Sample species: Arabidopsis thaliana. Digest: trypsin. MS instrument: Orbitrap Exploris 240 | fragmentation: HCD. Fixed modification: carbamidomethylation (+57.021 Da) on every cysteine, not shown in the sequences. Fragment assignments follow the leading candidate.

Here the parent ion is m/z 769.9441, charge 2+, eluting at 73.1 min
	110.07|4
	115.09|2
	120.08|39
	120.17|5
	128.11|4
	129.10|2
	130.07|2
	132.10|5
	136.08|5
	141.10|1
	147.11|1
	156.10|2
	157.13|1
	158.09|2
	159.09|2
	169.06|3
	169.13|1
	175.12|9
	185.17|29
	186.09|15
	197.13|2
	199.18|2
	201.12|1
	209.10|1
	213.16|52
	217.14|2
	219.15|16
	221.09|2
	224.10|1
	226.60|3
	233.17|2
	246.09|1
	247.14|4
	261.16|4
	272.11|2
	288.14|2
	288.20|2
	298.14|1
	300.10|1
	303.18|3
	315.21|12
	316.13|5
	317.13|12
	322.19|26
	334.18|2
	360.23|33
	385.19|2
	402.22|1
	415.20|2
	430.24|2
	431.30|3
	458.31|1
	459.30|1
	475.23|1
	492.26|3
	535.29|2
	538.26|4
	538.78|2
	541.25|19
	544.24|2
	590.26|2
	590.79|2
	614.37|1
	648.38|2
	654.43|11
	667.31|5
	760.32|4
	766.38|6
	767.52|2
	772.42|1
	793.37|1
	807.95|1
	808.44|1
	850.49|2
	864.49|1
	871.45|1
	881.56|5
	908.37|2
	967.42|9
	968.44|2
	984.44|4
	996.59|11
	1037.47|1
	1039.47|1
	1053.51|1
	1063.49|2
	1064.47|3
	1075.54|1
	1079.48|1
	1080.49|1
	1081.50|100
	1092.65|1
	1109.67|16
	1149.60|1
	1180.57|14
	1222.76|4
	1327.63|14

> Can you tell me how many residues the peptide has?
14 amino acid residues.

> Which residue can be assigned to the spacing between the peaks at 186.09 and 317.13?
The match is methionine (M): gap 131.04, residue mass 131.04.

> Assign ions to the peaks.
175.12 = y1+ | 288.20 = y2+ | 458.31 = y4+ | 654.43 = y6+ | 767.52 = y7+ | 881.56 = y8+ | 996.59 = y9+ | 1109.67 = y10+ | 1222.76 = y11+ | 186.09 = b2+ | 317.13 = b3+ | 1092.65 = y10-NH3+ | 169.06 = b2-NH3+ | 300.10 = b3-NH3+ | 158.09 = a2+

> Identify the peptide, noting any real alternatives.
1) ANMILDNLPVAVLR 99%